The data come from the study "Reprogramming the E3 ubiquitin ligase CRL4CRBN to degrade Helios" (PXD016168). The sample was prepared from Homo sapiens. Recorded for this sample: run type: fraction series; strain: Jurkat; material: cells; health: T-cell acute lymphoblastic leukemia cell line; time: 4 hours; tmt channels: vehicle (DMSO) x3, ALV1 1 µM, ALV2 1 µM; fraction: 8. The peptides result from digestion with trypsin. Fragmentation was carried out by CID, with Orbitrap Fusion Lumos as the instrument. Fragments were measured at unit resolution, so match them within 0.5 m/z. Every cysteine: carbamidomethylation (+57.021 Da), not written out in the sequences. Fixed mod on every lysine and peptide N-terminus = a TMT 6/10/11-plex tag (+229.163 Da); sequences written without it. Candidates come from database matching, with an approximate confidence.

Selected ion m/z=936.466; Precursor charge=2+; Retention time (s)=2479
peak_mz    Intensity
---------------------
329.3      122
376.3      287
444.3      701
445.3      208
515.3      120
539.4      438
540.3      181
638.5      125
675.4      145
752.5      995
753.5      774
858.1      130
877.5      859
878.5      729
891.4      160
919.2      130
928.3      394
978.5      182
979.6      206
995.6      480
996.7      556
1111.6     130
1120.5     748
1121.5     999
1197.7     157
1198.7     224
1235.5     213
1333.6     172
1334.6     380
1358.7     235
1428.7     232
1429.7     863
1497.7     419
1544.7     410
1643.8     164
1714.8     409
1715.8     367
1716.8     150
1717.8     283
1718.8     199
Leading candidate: VDACSDQDNVYK (99%)
Backbone bonds with an ion: 9 of 11; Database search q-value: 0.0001; Taxon: Homo sapiens; Residues the ladder does not order: S5-D6, Q7-D8
Explained peaks: 752.5 = y4; 877.5 = b6; 1120.5 = b8; 444.3 = b2; 995.6 = y6; 539.4 = y2; 376.3 = y1; 1428.7 = y10; 445.3 = b2 iso1; 978.5 = y6-NH3; 540.3 = y2 iso1; 1333.6 = b10; 1197.7 = y8; 675.4 = b4; 638.5 = y3; 329.3 = b1; 515.3 = b3